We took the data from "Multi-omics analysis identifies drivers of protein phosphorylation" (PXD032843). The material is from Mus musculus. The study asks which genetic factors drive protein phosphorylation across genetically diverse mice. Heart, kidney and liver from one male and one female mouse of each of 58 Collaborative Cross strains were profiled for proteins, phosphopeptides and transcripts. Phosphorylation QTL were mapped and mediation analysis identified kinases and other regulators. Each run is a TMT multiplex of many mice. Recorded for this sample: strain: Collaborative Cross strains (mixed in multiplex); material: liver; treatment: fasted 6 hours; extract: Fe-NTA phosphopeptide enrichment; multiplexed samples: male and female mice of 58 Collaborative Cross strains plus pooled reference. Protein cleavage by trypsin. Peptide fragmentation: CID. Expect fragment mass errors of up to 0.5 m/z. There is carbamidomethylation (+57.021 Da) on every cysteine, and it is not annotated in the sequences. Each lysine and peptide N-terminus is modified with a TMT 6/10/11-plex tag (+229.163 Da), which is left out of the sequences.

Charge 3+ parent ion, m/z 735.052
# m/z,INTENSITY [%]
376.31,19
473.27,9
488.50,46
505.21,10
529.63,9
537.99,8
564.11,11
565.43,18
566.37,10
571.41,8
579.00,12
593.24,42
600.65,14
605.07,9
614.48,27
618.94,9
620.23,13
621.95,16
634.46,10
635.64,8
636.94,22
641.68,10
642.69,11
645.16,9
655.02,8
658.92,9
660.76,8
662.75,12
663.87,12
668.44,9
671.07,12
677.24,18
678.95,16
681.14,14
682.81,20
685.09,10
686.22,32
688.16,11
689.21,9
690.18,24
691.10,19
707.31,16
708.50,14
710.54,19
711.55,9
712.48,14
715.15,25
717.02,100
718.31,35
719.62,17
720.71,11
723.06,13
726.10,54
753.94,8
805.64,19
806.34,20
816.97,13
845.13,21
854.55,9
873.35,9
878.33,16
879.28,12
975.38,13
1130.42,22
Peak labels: 571.41: y5 | 878.33: y8 | 975.38: y9 | 488.50: y9²⁺ | 579.00: y10²⁺ | 660.76: y11²⁺ | 593.24: b3 | 690.18: b4 | 816.97: b12²⁺ | 873.35: b13²⁺ | 1130.42: b8-H3PO4 | 662.75: b10-H3PO4²⁺ | 879.28: y8 M+1
Assignment: SFEPPPYT[Phospho]PPPILSPVR
Reliability: 85%
Could also be: SFEPPPY[Phospho]TPPPILSPVR [15%]
The site of the modification is ambiguous.
Mods: phosphorylation on T8; Monoisotopic mass: 2202.1329 Da; Share of listed intensity explained: 22%; Protein's organism: Mus musculus; Measured neutral mass: 2202.134 Da